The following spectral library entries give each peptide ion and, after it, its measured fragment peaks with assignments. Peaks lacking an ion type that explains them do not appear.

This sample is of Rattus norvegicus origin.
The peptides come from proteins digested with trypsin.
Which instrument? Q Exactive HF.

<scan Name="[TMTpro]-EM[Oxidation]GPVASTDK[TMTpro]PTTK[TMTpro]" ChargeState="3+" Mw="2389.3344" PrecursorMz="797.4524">
<MZ>305.2145 406.2623 434.2569 451.3198 517.2936 552.3677 574.3157 581.2935 638.3148 653.4165 750.4683 770.4392 834.4343 841.4752 905.4725 1144.5815 1182.7708 1208.5797 1297.7960 1398.8483 1485.8790 1556.9147 1576.8835 1640.8813 1810.0582 1893.0939 2390.3418</MZ>
<abundance>18 8 23 16 5 11 5 4 6 5 52 11 6 9 6 25 54 15 10 7 16 15 24 15 9 12 100</abundance>
<annotation>"cleaved tag" "a1" "b1" "y1" "b2-CH4SO" "y2" "b3-CH4SO" "b2" "b3" "y3" "y4" "b5-CH4SO" "b5" "b6-CH4SO" "b6" "b9-CH4SO" "y5" "b9" "y6" "y7" "y8" "y9" "b10-CH4SO" "b10" "y12" "y13-CH4SO" "precursor"</annotation>
</scan>
Estimated confidence: secure

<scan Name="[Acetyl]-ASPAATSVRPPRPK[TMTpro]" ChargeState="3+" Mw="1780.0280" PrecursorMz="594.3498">
<MZ>201.0871 240.1344 256.1295 280.1295 298.1400 305.2146 341.1821 369.1770 440.2139 451.3202 548.3740 742.4570 883.4653 898.5798 1223.7552 1233.6720 1240.7812 1324.8030 1341.8298 1395.8409 1412.8673 1466.8785 1563.9323 1580.9573 1667.9885 1781.0360</MZ>
<abundance>2 4 3 5 4 7 2 5 2 10 7 13 6 13 8 5 4 14 11 18 15 15 15 64 20 100</abundance>
<annotation>"b2" "int(PAA)" "int(SPA)" "b3-H2O" "b3" "cleaved tag" "a4" "b4" "b5" "y1" "y2" "y11++" "b9" "y5" "y8-NH3" "b12" "y8" "y9-NH3" "y9" "y10-NH3" "y10" "y11-NH3" "y12-NH3" "y12" "y13" "precursor"</annotation>
</scan>
Estimated confidence: secure

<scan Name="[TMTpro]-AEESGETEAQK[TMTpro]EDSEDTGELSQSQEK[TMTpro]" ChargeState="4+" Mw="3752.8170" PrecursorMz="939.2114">
<MZ>187.0714 216.0979 305.2144 376.2515 451.3200 505.2935 562.3517 580.3625 634.3373 690.4113 691.3940 708.4213 721.3689 777.4396 778.3830 795.4531 905.5001 906.4900 907.4317 923.5116 990.4703 993.5206 1008.4801 1010.5447 1119.5127 1137.5236 1208.5627 1264.6348 1336.6201 1740.9279 1750.9155 1768.9208 1897.9631 1994.9766 2012.9906 2100.0232 2201.0671 2211.0505 2229.0654 2326.0776 2427.1255 2484.1489 2502.1597 2613.1924 2716.2925 2726.2776 2744.2898 2813.3123 2959.3804</MZ>
<abundance>8 23 12 7 80 8 13 88 19 14 18 49 18 12 14 100 16 8 50 26 26 12 31 41 29 30 27 7 12 12 7 99 63 9 76 31 7 11 48 9 13 8 28 20 7 10 46 30 7</abundance>
<annotation>"int(GE)" "int(SQ)" "cleaved tag" "b1" "y1" "b2" "y2-H2O" "y2" "b3" "y3-H2O" "y3-NH3" "y3" "b4" "y4-H2O" "b5" "y4" "y5-H2O" "y5-NH3" "b6" "y5" "b7-H2O" "y6-NH3" "b7" "y6" "b8-H2O" "b8" "b9" "y17-H2O++" "b10" "a11" "b11-H2O" "b11" "b12" "b13-H2O" "b13" "b14" "a15" "b15-H2O" "b15" "b16-H2O" "b17-H2O" "b18-H2O" "b18" "b19-H2O" "a20" "b20-H2O" "b20" "b21-H2O" "b22"</annotation>
</scan>
Estimated confidence: secure

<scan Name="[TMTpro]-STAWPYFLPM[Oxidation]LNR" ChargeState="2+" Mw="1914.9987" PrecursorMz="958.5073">
<MZ>120.0809 136.0757 159.0918 175.1190 305.2148 392.2466 493.2946 536.3367 564.3319 582.3359 646.3341 695.4215 722.4171 750.4116 1010.5275 1102.6060 1157.5886 1166.6051 1270.6757 1288.6859 1359.7240 1460.7727 1723.8818 1916.0016</MZ>
<abundance>18 9 7 22 19 17 16 11 47 19 7 7 32 63 15 100 14 24 16 25 16 16 8 62</abundance>
<annotation>"immonium F" "immonium Y" "immonium W" "y1" "cleaved tag" "b1" "b2" "a3" "b3" "y5-CH4SO" "y5" "y6-CH4SO" "a4" "b4" "b6" "y9-CH4SO" "b7" "y9" "b8" "y10-CH4SO" "y11-CH4SO" "y12-CH4SO" "b12-H2O" "precursor"</annotation>
</scan>
Estimated confidence: secure

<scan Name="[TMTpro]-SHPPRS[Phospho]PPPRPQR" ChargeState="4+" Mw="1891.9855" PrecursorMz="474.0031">
<MZ>110.0711 112.0868 158.0925 175.1188 305.2150 367.2081 375.7216 392.2458 400.2301 440.2582 501.3092 511.2953 529.3047 636.3586 733.4111 750.4361 830.4641 847.4884 916.5109 948.5333 1892.9882</MZ>
<abundance>34 14 4 23 9 6 12 13 8 4 5 3 19 9 6 3 8 100 8 31 13</abundance>
<annotation>"immonium H" "immonium R-NH3" "y1-NH3" "y1" "cleaved tag" "y6-NH3++" "y6++" "b1" "y3" "b5++" "a2" "b2-H2O" "b2" "y5-NH3" "y6-NH3" "y6" "y7-NH3" "y7" "y8-H3PO4" "b6-H3PO4" "precursor"</annotation>
</scan>
Estimated confidence: secure

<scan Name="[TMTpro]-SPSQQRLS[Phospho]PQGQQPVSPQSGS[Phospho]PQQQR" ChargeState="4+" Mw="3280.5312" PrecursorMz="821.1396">
<MZ>169.1332 175.1186 186.0869 197.1281 198.1234 226.1182 266.1495 284.1597 303.1770 313.1477 392.2458 431.2353 656.3463 725.3675 782.3879 869.4200 880.3647 967.3978 988.5479 997.4745 1078.4302 1094.5320 1101.6310 1170.6530 1175.4865 1181.5637 1192.5083 1267.7054 1279.5410 1377.6895 1395.7642 1452.7861 1465.7452 1493.7406 1550.7607 1580.8433 1650.8250 1678.8193 1708.9008 1778.8806 1788.8571 1806.8763 1903.9341 1905.0291 1975.0134 1992.0541 2002.9987 2072.0198</MZ>
<abundance>20 8 6 7 5 17 5 15 8 7 17 8 49 8 20 31 6 16 10 9 6 69 12 65 5 34 47 7 16 7 25 20 6 36 19 37 9 44 75 15 14 100 6 14 5 10 10 16</abundance>
<annotation>"int(PV-CO)" "y1" "int(QG)" "int(PV)" "int(PQ-CO)" "int(PQ)" "int(PVS-H2O)" "int(PVS)" "y2" "int(PSQ)" "b1" "y3" "y5" "y6-H3PO4" "y7-H3PO4" "y8-H3PO4" "y7" "y8" "b6" "y9-H3PO4" "y9-NH3" "y10-H3PO4" "b7" "b8-H3PO4" "y10-NH3" "y11-H3PO4" "y10" "b9-H3PO4" "y11" "y13-H3PO4" "b10-H3PO4" "b11-H3PO4" "a10" "b10" "b11" "b12-H3PO4" "a12" "b12" "b13-H3PO4" "a13" "b13-H2O" "b13" "b14" "b15-H3PO4" "a15" "b16-H3PO4" "b15" "b16-H2O"</annotation>
</scan>
Estimated confidence: secure